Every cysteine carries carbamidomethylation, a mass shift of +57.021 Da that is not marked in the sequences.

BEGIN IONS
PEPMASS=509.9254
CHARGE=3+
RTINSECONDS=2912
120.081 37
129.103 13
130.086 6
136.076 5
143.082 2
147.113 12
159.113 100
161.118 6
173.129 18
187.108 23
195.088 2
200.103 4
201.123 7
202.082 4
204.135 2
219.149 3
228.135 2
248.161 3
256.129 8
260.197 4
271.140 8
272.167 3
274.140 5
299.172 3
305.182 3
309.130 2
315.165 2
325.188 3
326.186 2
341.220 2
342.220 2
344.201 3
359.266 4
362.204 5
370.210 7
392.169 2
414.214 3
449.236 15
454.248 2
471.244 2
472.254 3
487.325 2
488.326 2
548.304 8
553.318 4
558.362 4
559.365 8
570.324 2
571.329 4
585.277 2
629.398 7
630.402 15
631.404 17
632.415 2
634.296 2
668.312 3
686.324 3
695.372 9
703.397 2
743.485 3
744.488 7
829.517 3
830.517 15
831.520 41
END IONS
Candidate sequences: {"YIHGNTFFVSGGTK": "99%"}
PTMs: none
Chemical formula: C71H102N18O20
Monoisotopic mass: 1526.7518 Da
Precursor error: +1.7 ppm
Share of listed intensity explained: 26%
Cleavages seen: 10 of 13
Neutral mass: 1526.754 Da
Peak annotations:
- y1 +K, 147.113
- y2 +T, 248.161
- y3 +G, 305.182
- y4 +G, 362.204
- y5 +S, 449.236
- y6 +V, 548.304
- y7 +F, 695.372
- b3 +YIH, 414.214
- b5 +GN, 585.277
- b6 +T, 686.324
- y1-H2O, 129.103
- y1-NH3, 130.086
- b6-H2O, 668.312
- int(SGG), 202.082
- int(HGN), 309.130
- Imm-F, 120.081
- Imm-Y, 136.076

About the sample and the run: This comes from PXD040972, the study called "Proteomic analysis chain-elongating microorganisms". Conditions of this sample: organism: Clostridium kluyveri-dominated enrichment culture; material: cell pellet; medium: mineral medium. Protease for the digest: trypsin. These are HCD spectra acquired on Q Exactive.